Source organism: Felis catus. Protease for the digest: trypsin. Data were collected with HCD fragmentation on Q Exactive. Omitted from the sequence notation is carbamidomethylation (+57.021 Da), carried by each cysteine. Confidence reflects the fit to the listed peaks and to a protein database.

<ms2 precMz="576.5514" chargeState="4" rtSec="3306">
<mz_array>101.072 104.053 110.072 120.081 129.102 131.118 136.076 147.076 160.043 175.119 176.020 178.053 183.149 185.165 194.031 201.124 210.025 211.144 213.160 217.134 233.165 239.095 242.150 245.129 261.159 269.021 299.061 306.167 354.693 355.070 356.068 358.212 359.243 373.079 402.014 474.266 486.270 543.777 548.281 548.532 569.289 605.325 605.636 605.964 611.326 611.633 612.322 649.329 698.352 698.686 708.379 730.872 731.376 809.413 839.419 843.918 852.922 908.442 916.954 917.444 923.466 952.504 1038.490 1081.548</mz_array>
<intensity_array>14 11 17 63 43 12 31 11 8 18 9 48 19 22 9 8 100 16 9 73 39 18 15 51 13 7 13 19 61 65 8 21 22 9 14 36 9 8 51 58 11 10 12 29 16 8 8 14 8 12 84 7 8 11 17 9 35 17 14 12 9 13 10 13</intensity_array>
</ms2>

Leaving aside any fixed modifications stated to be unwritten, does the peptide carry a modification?
None.

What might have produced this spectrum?
IPFLQSGTSYKELMPHDLAR [very high, 99%]

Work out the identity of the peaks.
{"y6": 708.379, "internal PF-28": 217.134, "immonium F": 120.081, "y6(2+)": 354.693, "y19(4+) isotope": 548.532, "y19(4+)": 548.281, "internal PF": 245.129, "internal FL-28": 233.165, "y4": 474.266, "y15(2+)": 852.922, "immonium Y": 136.076, "y3": 359.243, "b3": 358.212, "a2": 183.149, "y5(2+)": 306.167, "y1": 175.119, "y7": 839.419, "y16-17(2+)": 908.442, "immonium H": 110.072, "y5": 611.326, "b2": 211.144, "internal LQ": 242.150, "immonium Q": 101.072, "y16(2+)": 916.954, "y17(3+)": 649.329, "internal FL": 261.159, "y8": 952.504, "y9": 1081.548, "y18(3+) isotope": 698.686, "y14(2+)": 809.413, "immonium M": 104.053, "y10(2+)": 605.325, "y15-18(2+)": 843.918, "internal PFLQ": 486.270, "y16(3+)": 611.633, "y18(3+)": 698.352}